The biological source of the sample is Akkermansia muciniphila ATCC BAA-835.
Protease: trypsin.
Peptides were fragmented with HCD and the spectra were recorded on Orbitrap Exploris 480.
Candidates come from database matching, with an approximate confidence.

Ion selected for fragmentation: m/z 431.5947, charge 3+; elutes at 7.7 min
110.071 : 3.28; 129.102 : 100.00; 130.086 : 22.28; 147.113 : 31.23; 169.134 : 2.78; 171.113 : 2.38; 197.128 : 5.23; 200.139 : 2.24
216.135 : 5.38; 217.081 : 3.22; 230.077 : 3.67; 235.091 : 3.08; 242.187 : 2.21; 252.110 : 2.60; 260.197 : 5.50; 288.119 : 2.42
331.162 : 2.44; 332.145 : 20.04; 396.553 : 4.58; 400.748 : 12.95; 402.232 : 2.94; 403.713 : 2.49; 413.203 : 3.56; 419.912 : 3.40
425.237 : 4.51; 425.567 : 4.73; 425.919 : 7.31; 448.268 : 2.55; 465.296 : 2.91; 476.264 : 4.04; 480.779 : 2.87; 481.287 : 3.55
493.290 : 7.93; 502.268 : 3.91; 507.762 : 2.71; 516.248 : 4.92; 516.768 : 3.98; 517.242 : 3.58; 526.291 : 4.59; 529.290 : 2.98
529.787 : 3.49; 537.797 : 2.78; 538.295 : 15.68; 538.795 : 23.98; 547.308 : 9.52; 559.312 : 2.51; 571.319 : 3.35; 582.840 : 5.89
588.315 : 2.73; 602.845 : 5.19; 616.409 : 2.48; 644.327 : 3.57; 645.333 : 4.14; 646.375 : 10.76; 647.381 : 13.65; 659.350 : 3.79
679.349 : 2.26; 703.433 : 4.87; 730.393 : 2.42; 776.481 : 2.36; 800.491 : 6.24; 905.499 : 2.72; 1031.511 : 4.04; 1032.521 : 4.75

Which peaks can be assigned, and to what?
y_1-H2O 129.102
y_1 147.113
y_1-NH3 130.086
y_7++ 400.748
b_4 493.290
precursor-NH3+++ 425.919
y_7 800.491
y_10++ 582.840
y_6 703.433
y_9++ 526.291
b_4-NH3 476.264
b_6-H2O 659.350
internal PSEV 413.203
imm H 110.071
a_4 465.296
b_8 905.499
b_7++ 403.713
y_5 616.409
b_2 242.187

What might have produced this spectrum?
KINHPSEVLKK
Estimated confidence: 99%

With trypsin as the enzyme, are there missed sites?
2 found, after K1 and K10.

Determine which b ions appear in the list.
b2, b4, b7 and b8.

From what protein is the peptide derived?
30S ribosomal protein S1 (Amuc_0247, B2UME1), residues 395 to 405.